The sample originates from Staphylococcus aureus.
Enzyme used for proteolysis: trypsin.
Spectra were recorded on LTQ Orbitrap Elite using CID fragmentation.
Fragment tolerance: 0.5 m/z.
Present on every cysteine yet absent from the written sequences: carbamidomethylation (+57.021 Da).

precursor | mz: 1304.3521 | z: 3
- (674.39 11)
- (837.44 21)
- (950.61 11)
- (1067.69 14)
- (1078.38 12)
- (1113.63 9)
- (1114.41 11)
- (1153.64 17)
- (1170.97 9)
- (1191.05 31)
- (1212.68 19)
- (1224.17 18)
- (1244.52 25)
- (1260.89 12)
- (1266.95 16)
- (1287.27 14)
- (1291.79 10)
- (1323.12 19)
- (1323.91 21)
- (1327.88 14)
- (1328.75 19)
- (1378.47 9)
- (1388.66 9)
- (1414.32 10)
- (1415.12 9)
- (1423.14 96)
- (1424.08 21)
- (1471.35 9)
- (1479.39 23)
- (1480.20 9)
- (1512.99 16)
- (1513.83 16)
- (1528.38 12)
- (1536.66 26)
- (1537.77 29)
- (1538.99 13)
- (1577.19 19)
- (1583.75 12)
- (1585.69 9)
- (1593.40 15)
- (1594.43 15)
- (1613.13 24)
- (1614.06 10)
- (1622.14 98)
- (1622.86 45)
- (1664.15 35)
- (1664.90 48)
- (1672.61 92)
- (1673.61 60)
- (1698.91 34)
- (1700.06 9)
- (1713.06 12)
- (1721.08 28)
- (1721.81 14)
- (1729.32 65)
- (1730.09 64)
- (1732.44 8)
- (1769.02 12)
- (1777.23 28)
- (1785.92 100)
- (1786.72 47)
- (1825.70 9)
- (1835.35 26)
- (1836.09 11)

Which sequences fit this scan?
NQVILTGNNIAQGTFNATKQVSVGKDVYLYGTINNR (0.99)

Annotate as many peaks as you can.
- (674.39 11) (y6)
- (837.44 21) (y7)
- (950.61 11) (y8)
- (1067.69 14) (b10)
- (1078.38 12) (y19^2+)
- (1113.63 9) (y9 or y20^2+)
- (1114.41 11) (none)
- (1153.64 17) (none)
- (1170.97 9) (y21^2+)
- (1191.05 31) (y33^3+ or b23-H2O^2+)
- (1212.68 19) (y10)
- (1224.17 18) (none)
- (1244.52 25) (y22^2+)
- (1260.89 12) (none)
- (1266.95 16) (none)
- (1287.27 14) (none)
- (1291.79 10) (none)
- (1323.12 19) (y24^2+)
- (1323.91 21) (none)
- (1327.88 14) (y11)
- (1328.75 19) (none)
- (1378.47 9) (none)
- (1388.66 9) (none)
- (1414.32 10) (none)
- (1415.12 9) (none)
- (1423.14 96) (y26^2+)
- (1424.08 21) (none)
- (1471.35 9) (none)
- (1479.39 23) (y27^2+)
- (1480.20 9) (none)
- (1512.99 16) (y13)
- (1513.83 16) (y13 iso1)
- (1528.38 12) (none)
- (1536.66 26) (y28^2+)
- (1537.77 29) (b29^2+)
- (1538.99 13) (none)
- (1577.19 19) (none)
- (1583.75 12) (none)
- (1585.69 9) (none)
- (1593.40 15) (y29^2+)
- (1594.43 15) (none)
- (1613.13 24) (none)
- (1614.06 10) (none)
- (1622.14 98) (y30^2+)
- (1622.86 45) (none)
- (1664.15 35) (none)
- (1664.90 48) (none)
- (1672.61 92) (y31^2+)
- (1673.61 60) (none)
- (1698.91 34) (y15)
- (1700.06 9) (y15 iso1)
- (1713.06 12) (none)
- (1721.08 28) (none)
- (1721.81 14) (none)
- (1729.32 65) (y32^2+)
- (1730.09 64) (none)
- (1732.44 8) (none)
- (1769.02 12) (none)
- (1777.23 28) (none)
- (1785.92 100) (y33^2+)
- (1786.72 47) (none)
- (1825.70 9) (none)
- (1835.35 26) (y34^2+)
- (1836.09 11) (none)

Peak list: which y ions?
y6, y7, y8, y10, y11, y13, y15, y19, y21, y22, y24, y26, y27, y28, y29, y30, y31, y32, y33 and y34.